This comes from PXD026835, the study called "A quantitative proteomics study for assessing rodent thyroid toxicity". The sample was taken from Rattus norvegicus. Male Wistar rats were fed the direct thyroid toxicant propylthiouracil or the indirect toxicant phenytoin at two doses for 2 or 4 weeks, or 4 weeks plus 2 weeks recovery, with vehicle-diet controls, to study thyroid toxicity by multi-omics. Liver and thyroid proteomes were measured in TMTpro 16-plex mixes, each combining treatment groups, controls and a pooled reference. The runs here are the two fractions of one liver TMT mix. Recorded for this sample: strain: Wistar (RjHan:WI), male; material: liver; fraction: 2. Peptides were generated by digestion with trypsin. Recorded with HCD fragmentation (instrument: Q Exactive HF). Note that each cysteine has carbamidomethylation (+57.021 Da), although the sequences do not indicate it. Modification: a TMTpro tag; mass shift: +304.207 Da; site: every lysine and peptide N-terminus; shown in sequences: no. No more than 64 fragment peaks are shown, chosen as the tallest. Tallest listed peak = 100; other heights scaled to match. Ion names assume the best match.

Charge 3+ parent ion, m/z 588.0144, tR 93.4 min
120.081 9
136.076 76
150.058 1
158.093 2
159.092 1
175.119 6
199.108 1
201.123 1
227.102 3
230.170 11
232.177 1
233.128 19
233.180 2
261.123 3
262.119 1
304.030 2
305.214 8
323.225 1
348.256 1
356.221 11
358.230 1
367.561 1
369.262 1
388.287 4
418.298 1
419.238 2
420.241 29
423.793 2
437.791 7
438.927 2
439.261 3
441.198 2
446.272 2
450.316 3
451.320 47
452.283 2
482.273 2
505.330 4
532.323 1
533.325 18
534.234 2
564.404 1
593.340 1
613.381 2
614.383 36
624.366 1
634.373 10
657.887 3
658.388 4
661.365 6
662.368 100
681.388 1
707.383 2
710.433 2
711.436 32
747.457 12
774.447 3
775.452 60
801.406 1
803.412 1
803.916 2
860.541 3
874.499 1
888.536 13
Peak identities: y1 = 451.320, y2 = 614.383, y3 = 711.436, y3^2 = 356.221, y4 = 874.499, y6^3 = 367.561, b1 = 420.241, b2 = 533.325, b3 = 662.368, b4 = 775.452, b5 = 888.536, a2 = 505.330, a3 = 634.373, a4 = 747.457, a5 = 860.541, YP-28 internal = 233.128, YP internal = 261.123, imm(Y) = 136.076, intact tag = 305.214
Proposed peptides:
1. DIELLYPYK (very strong)
Calculated mass: 1761.0210 Da; Error: +0.2 ppm; Bonds covered: 8 of 8; Observed mass: 1761.021 Da